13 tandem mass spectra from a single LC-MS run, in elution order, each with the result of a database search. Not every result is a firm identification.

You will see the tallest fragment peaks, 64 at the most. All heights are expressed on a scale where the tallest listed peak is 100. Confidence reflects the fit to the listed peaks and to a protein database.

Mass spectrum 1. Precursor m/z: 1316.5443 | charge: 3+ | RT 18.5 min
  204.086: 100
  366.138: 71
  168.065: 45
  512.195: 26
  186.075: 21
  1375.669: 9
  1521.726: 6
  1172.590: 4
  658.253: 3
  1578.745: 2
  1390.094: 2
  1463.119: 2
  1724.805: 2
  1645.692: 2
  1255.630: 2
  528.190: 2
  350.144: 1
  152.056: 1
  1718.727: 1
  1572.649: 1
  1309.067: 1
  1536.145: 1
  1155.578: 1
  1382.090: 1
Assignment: no reliable match

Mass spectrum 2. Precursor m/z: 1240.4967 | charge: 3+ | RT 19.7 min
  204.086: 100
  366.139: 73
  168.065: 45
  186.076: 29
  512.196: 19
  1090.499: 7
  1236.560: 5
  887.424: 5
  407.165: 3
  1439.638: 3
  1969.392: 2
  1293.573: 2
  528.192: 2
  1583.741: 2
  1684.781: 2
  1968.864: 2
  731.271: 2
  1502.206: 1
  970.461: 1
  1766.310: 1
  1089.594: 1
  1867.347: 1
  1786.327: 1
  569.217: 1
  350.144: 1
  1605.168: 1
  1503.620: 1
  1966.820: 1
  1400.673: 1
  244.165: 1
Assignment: none found

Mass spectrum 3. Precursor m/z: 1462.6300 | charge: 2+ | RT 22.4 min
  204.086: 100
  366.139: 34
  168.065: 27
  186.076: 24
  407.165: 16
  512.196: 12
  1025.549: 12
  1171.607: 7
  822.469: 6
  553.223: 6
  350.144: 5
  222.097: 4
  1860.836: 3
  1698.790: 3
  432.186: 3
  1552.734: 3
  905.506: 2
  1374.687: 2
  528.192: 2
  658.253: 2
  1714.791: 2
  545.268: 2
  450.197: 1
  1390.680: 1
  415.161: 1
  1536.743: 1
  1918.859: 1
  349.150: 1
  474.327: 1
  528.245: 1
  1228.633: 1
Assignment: ANYTILK with an N-glycan of about 2102 Da, composition not settled
Reliability: 90%
Annotation: 204.086: HexNAc oxonium; 366.139: HexHexNAc oxonium; 168.065: HexNAc-2H2O oxonium; 186.076: HexNAc-H2O oxonium; 512.196: HexHexNAcFuc oxonium; 1025.549: Y1; 1171.607: Y1+Fuc; 822.469: Y0; 432.186: b4-H2O; 1552.734: Y4; 1374.687: Y2+Fuc; 528.192: Hex2HexNAc oxonium; 1714.791: Y5; 545.268: b5-H2O; 450.197: b4; 1390.680: Y3; 349.150: b3; 474.327: y4; 1228.633: Y2

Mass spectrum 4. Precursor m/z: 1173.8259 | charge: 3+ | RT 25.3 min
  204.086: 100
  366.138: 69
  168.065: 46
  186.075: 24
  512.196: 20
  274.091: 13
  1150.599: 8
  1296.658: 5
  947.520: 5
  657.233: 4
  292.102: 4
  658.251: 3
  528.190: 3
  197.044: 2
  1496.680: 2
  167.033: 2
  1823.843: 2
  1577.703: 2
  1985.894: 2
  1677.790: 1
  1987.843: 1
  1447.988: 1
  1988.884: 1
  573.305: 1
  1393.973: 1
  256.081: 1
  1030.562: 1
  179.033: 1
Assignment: unknown

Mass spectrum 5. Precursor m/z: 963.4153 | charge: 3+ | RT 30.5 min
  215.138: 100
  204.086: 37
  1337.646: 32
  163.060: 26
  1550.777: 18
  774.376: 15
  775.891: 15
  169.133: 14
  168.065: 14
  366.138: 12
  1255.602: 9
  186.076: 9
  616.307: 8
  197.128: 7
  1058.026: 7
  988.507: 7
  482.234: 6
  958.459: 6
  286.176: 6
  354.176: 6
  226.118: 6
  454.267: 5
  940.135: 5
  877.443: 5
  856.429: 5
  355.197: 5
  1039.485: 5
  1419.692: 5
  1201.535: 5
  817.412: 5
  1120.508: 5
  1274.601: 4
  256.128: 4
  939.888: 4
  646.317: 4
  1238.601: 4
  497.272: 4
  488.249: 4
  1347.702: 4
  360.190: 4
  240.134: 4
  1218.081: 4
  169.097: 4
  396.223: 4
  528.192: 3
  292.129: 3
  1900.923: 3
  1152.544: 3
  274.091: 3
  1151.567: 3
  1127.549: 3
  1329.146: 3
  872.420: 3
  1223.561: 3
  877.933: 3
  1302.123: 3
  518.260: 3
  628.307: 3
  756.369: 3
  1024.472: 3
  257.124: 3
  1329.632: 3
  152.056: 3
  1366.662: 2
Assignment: none found

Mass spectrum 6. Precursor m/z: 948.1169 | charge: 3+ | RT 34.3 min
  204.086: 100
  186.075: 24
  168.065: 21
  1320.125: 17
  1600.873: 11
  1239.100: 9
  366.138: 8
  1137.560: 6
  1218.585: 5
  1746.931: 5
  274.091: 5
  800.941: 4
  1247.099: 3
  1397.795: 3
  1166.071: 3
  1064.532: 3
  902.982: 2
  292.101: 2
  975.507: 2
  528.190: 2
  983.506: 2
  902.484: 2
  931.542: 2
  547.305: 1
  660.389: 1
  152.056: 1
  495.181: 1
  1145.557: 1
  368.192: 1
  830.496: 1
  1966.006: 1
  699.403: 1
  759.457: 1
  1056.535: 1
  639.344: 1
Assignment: VPGNVTAVLGETLK, glycosylated (about 1445 Da of glycan, composition uncertain)
Reliability: 90%
Annotation: 204.086: HexNAc oxonium; 186.075: HexNAc-H2O oxonium; 168.065: HexNAc-2H2O oxonium; 1600.873: Y1; 366.138: HexHexNAc oxonium; 1746.931: Y1+Fuc; 800.941: Y1 2+; 1397.795: Y0; 1064.532: Y4 2+; 902.982: Y2 2+ isotope; 975.507: Y2+Fuc 2+; 528.190: Hex2HexNAc oxonium; 983.506: Y3 2+; 902.484: Y2 2+; 931.542: y9; 547.305: y5; 660.389: y6; 1145.557: Y5 2+; 368.192: b4; 830.496: y8; 1966.006: Y3; 699.403: Y0 2+; 759.457: y7; 639.344: b7

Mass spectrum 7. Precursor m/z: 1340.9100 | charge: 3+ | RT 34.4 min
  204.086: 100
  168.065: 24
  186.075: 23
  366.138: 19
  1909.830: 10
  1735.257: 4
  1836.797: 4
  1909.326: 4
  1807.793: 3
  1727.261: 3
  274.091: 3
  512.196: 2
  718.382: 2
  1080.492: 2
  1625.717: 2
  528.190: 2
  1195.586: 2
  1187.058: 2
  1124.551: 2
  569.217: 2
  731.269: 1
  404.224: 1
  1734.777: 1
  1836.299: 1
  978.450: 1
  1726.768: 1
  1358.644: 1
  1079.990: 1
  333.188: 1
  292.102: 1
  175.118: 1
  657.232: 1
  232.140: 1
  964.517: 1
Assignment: no peptide assigned

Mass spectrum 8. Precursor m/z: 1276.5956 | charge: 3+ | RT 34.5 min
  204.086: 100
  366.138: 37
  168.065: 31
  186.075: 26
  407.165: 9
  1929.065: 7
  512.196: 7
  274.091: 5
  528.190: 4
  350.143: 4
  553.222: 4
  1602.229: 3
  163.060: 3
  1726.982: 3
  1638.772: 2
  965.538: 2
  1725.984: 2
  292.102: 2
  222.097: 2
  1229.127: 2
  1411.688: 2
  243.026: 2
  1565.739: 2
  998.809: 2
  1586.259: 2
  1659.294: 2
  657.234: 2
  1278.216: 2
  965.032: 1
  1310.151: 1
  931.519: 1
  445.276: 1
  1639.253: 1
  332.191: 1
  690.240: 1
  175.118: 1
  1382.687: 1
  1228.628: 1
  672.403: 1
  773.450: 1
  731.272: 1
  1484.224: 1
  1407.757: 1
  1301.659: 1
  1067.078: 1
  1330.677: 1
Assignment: GLNIALVN[Glycan:HexNAc5Hex4Fuc1NeuAc1]GTTGAVLGQK picked at isotope +1
Reliability: 90%
Bond coverage: 5 of 17
Annotation: 204.086: HexNAc oxonium; 366.138: HexHexNAc oxonium; 168.065: HexNAc-2H2O oxonium; 186.075: HexNAc-H2O oxonium; 1929.065: Y1; 512.196: HexHexNAcFuc oxonium; 274.091: NeuAc-H2O oxonium; 528.190: Hex2HexNAc oxonium; 1726.982: Y0 isotope; 965.538: Y1 2+ isotope; 1725.984: Y0; 292.102: NeuAc oxonium; 1229.127: Y4 2+ isotope; 657.234: HexHexNAcNeuAc oxonium; 965.032: Y1 2+; 931.519: y10; 445.276: y4; 332.191: y3; 1228.628: Y4 2+; 672.403: y7; 773.450: y8

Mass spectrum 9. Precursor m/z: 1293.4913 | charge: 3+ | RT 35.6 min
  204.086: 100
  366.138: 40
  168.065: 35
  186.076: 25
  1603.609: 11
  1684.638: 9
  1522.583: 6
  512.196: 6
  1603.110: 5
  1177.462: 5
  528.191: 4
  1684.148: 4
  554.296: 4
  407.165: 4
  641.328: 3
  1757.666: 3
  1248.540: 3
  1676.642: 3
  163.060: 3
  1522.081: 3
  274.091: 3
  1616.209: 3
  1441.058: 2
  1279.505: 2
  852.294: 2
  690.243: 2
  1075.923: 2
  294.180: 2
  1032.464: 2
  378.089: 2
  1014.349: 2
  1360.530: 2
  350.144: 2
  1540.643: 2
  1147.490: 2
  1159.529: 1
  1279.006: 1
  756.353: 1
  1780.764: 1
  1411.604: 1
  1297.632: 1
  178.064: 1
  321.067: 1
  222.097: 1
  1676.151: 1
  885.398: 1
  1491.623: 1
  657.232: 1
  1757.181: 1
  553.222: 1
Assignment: C[Carbamidomethyl]C[Carbamidomethyl]GFTN[Glycan:HexNAc3Hex6Fuc1]YTDFEDSPYFK
Reliability: 90%
Bond coverage: 11 of 16
Annotation: 204.086: HexNAc oxonium; 366.138: HexHexNAc oxonium; 168.065: HexNAc-2H2O oxonium; 186.076: HexNAc-H2O oxonium; 1522.583: Y5 2+ isotope; 512.196: HexHexNAcFuc oxonium; 1177.462: Y1 2+; 528.191: Hex2HexNAc oxonium; 554.296: y4; 641.328: y5; 1248.540: y10; 1522.081: Y5 2+; 1441.058: Y4 2+; 1279.505: Y2 2+ isotope; 1075.923: Y0 2+; 294.180: y2; 1032.464: y8; 378.089: b3; 1147.490: y9; 1279.006: Y2 2+; 756.353: y6; 1411.604: y11; 321.067: b2; 885.398: y7

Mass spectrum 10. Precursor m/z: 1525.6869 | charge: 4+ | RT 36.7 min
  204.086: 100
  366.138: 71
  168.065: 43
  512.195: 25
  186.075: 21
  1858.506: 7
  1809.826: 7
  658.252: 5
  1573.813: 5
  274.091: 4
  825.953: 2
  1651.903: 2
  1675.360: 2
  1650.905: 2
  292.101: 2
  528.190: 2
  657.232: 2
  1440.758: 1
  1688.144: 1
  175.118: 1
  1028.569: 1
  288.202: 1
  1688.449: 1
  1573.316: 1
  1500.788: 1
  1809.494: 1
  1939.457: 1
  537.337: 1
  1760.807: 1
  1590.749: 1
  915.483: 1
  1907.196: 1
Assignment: none found

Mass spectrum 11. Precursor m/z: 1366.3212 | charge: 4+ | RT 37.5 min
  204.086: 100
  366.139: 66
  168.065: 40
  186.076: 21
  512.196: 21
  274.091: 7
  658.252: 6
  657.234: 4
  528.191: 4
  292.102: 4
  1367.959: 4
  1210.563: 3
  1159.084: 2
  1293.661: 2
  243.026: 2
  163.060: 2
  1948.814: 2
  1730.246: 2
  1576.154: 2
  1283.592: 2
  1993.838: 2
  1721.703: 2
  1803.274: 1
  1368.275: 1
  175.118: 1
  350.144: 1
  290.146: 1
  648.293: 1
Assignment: not identified

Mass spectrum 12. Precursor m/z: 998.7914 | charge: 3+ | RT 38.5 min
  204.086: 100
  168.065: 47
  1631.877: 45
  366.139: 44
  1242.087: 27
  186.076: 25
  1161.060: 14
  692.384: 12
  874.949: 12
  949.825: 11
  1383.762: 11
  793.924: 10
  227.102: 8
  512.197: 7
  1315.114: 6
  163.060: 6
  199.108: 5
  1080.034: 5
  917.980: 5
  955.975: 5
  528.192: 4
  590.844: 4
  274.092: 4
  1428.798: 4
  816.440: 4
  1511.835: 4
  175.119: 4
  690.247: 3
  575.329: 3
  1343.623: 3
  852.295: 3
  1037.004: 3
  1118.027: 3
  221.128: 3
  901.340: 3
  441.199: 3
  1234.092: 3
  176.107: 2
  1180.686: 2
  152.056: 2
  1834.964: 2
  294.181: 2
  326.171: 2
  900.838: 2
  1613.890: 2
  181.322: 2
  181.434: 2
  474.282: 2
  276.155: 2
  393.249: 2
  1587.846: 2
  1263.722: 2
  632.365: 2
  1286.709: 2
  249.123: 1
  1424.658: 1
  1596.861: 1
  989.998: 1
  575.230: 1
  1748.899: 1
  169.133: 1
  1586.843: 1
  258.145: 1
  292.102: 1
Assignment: FTPPVVNVTWLR, glycosylated (about 1566 Da of glycan, composition uncertain)
Reliability: 90%
Annotation: 204.086: HexNAc oxonium; 168.065: HexNAc-2H2O oxonium; 1631.877: Y1; 366.139: HexHexNAc oxonium; 186.076: HexNAc-H2O oxonium; 1161.060: Y5 2+; 512.197: HexHexNAcFuc oxonium; 199.108: int. TP; 1080.034: Y4 2+; 917.980: Y2 2+; 528.192: Hex2HexNAc oxonium; 590.844: y10 2+; 1428.798: Y0; 816.440: Y1 2+; 175.119: y1; 575.329: y4; 221.128: a2; 1180.686: y10; 1834.964: Y2; 294.181: int. PPV; 474.282: y3; 393.249: int. PPVV; 1263.722: y11-H2O; 632.365: y11-H2O 2+; 249.123: b2

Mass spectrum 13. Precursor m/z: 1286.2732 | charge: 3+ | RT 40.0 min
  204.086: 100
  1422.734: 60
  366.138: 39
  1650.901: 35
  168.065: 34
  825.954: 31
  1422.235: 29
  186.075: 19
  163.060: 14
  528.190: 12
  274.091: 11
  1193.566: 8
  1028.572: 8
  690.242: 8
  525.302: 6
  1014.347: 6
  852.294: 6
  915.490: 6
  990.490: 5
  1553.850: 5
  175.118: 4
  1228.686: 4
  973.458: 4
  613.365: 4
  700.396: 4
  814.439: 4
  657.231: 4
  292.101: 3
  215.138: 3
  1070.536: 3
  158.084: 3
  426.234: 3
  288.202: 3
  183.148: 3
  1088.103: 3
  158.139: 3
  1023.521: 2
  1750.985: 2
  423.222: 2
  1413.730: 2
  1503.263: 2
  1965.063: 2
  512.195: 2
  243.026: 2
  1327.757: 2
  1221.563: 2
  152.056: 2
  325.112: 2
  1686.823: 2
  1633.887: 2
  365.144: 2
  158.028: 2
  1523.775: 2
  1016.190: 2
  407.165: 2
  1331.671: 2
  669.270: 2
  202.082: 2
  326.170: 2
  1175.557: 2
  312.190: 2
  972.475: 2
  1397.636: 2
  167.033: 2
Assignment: SNYTPITNVPPEVTVLTNSPVELR plus an N-glycan near 1216 Da; its composition is open
Reliability: 90%
Annotation: 204.086: HexNAc oxonium; 1422.734: Y1 2+ isotope; 366.138: HexHexNAc oxonium; 1650.901: y15; 168.065: HexNAc-2H2O oxonium; 825.954: y15 2+; 1422.235: Y1 2+; 186.075: HexNAc-H2O oxonium; 528.190: Hex2HexNAc oxonium; 1028.572: y9; 525.302: int. PITNV; 915.490: y8; 990.490: b9; 1553.850: y14; 175.118: y1; 1228.686: y11; 973.458: b9-NH3; 613.365: y5; 700.396: y6; 814.439: y7; 215.138: int. IT; 426.234: int. PITN; 288.202: y2; 1088.103: y20 2+; 423.222: int. VPPE; 1965.063: y18; 1327.757: y12; 1633.887: y15-NH3; 365.144: b3; 1523.775: Y2 2+; 1016.190: Y2 3+; 202.082: b2; 326.170: int. PEV; 312.190: int. TPI; 972.475: b9-H2O

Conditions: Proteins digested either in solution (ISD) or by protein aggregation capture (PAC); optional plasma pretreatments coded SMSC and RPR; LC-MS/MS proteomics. The peptides come from proteins digested with trypsin. The spectra were recorded with HCD fragmentation.